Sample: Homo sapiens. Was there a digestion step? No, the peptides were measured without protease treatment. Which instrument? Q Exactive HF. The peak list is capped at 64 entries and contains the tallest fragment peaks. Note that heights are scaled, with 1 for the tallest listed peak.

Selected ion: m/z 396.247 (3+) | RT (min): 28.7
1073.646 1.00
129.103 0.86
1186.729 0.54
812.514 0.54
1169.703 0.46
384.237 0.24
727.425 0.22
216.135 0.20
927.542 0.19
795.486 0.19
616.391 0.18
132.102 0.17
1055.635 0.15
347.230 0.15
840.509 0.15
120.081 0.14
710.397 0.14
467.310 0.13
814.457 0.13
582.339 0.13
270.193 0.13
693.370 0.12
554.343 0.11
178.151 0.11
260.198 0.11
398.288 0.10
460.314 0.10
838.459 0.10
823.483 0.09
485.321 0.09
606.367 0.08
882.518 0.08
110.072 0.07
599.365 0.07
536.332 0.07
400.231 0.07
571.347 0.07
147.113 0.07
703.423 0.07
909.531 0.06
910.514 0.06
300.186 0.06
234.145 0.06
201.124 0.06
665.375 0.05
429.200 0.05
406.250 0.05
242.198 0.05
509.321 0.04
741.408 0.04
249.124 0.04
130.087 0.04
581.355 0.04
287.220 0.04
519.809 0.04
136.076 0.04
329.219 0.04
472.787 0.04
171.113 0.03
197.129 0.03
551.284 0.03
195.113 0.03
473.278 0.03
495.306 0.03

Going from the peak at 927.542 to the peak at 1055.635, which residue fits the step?
It works out to 128.093, which fits lysine (K) (residue mass 128.095).

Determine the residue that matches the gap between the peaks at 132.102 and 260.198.
Gap of 128.096 observed, consistent with residue mass 128.095 for lysine (K).

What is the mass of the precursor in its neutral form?
The expression (m/z − 1.00728) × 3 evaluates to 1185.719 Da.

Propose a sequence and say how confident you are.
RIKSNQISKL - confident, 99%

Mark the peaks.
mz,ion
132.102,y1
260.198,y2
347.230,y3
460.314,y4
270.193,b2
398.288,b3
485.321,b4
599.365,b5
300.186,b5^2
727.425,b6
840.509,b7
927.542,b8
1055.635,b9
329.219,y3-H2O
571.347,y5-NH3
467.310,b4-H2O
581.355,b5-H2O
582.339,b5-NH3
710.397,b6-NH3
823.483,b7-NH3
909.531,b8-H2O
910.514,b8-NH3
519.809,b9-NH3^2
242.198,a2
812.514,a7
1186.729,prec

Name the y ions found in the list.
y1, y2, y3 and y4.

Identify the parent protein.
SIN3-HDAC complex-associated factor (SINHCAF, Q9NP50), residues 102 to 111.

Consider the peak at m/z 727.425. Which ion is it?
The peak at m/z 727.425 belongs to b6, i.e. the first 6 residues (RIKSNQ), charge 1+.

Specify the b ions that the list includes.
b2, b3, b4, b5, b6, b7, b8 and b9.